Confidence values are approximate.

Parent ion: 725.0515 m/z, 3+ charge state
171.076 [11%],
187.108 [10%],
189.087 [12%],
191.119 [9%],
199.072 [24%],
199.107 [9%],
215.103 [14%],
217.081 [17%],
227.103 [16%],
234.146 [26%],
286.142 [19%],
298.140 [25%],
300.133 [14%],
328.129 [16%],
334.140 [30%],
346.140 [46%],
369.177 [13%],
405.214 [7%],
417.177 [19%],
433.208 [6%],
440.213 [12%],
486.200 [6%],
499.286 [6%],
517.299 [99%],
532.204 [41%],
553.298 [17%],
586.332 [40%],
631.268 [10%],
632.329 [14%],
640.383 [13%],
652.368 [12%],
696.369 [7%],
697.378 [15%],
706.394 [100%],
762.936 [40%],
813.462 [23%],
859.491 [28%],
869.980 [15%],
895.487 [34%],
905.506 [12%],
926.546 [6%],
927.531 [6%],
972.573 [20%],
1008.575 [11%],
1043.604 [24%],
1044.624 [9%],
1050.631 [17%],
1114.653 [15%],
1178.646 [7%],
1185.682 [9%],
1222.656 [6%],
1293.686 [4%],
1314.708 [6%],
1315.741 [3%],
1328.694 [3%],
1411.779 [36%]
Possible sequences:
- ESFADVLPEAAALVKDPSVSK | secure, 99%
Modified residues: none | Calculated monoisotopic mass: 2172.1314 Da | Error: +0.6 ppm | Cleavages seen: 14 of 20 | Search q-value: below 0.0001 | From protein: Regulation of nuclear pre-mRNA domain-containing protein 2 (Rprd2, Q6NXI6) | Protein's organism: Mus musculus | Measured neutral mass: 2172.133 Da
What each peak is:
| m/z | ion |
|---|---|
| 187.108 | int. SV |
| 189.087 | a2 |
| 199.072 | b2-H2O |
| 199.107 | int. PE-CO |
| 215.103 | int. DV |
| 217.081 | b2 |
| 227.103 | int. PE |
| 234.146 | y2 |
| 286.142 | int. ADV |
| 298.140 | int. PEA |
| 334.140 | int. FAD |
| 346.140 | b3-H2O |
| 369.177 | int. PEAA |
| 417.177 | b4-H2O |
| 433.208 | int. FADV |
| 440.213 | int. PEAAA |
| 499.286 | y5-H2O |
| 517.299 | y5 |
| 532.204 | b5-H2O |
| 553.298 | int. PEAAAL |
| 631.268 | b6-H2O |
| 632.329 | y6 |
| 697.378 | y14-H2O(2+) |
| 706.394 | y14(2+) |
| 762.936 | y15(2+) |
| 859.491 | y8 |
| 869.980 | y17(2+) |
| 905.506 | y18(2+) |
| 972.573 | y9 |
| 1043.604 | y10 |
| 1114.653 | y11 |
| 1185.682 | y12 |
| 1314.708 | y13 |
| 1411.779 | y14 |

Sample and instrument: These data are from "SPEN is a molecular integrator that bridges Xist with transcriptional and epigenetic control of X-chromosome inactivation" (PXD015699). The sample is from Mus musculus. Recorded for this sample: material: nuclear extract; extract: GFP-trap immunoprecipitate. The peptides result from digestion with trypsin. Instrument: Q Exactive HF-X (fragmentation by HCD).